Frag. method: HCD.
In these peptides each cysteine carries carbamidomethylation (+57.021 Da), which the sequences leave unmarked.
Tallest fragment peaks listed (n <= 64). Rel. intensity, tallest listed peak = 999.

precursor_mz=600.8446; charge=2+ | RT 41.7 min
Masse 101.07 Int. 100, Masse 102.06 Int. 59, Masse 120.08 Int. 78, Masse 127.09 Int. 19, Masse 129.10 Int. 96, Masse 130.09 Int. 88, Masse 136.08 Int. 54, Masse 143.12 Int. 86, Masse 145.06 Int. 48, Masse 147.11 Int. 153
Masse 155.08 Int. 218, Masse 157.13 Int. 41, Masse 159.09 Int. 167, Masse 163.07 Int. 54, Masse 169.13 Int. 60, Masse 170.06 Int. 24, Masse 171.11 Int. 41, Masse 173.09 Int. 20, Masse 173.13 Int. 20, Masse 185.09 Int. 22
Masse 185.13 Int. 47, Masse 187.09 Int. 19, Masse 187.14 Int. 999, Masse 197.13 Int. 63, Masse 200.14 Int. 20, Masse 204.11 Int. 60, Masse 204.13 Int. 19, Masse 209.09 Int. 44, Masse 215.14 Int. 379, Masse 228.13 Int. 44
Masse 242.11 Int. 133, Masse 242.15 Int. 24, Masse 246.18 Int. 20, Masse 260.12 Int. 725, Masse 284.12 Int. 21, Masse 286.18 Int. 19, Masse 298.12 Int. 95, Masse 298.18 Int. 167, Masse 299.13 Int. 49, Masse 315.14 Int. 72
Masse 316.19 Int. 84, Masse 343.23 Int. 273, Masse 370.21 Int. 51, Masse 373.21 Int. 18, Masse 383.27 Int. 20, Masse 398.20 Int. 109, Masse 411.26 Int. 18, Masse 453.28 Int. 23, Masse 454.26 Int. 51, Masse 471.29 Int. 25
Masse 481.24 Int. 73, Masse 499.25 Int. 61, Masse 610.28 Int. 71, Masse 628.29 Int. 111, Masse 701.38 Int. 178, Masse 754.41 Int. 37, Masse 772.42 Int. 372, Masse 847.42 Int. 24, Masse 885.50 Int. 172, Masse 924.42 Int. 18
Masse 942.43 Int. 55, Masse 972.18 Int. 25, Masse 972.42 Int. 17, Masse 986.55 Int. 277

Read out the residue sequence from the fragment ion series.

Converting the precursor at m/z 600.8446 (2+) to neutral mass gives 1199.675 Da.

y series | from C-terminus | start H2O + H+ (19.018):
y1 147.11: +128.09 = K
y2 246.18: +99.07 = V
y3 343.23: +97.05 = P
y4 471.29: +128.06 = Q
y6 701.38: +230.09 = a gap that could be E + T, or M + V
y7 772.42: +71.04 = A
y8 885.50: +113.08 = L/I
y9 986.55: +101.05 = T
Last y ion to whole peptide (MH+): 214.13 = a gap that could be L/I + T

Reading from the N-terminal end, the b series starts at a proton (1.007):
b2 215.14: +214.13 = a gap that could be L/I + T
b3 316.19: +101.05 = T

From these steps alone: {214.13}TLA{230.09}QPVK. Any L could be I.

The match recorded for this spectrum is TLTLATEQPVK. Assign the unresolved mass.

Gap 214.13 -> TL (214.132)
Gap 230.09 -> TE (230.090)
The peptide's calculated mass is 1199.676 Da.

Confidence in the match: 0.99
Matched peaks:
m/z 101.07: imm Q
m/z 102.06: imm E
m/z 129.10: y(1)-H2O
m/z 130.09: y(1)-NH3
m/z 147.11: y(1)
m/z 155.08: internal-AT-H2O
m/z 157.13: internal-LA-CO
m/z 173.09: internal-AT
m/z 185.13: internal-LA
m/z 187.14: a(2)
m/z 197.13: b(2)-H2O
m/z 215.14: b(2)
m/z 246.18: y(2)
m/z 286.18: internal-TLA
m/z 298.18: b(3)-H2O
m/z 316.19: b(3)
m/z 343.23: y(3)
m/z 411.26: b(4)-H2O
m/z 453.28: y(4)-H2O
m/z 454.26: y(4)-NH3
m/z 471.29: y(4)
m/z 701.38: y(6)
m/z 754.41: y(7)-H2O
m/z 772.42: y(7)
m/z 885.50: y(8)
m/z 986.55: y(9)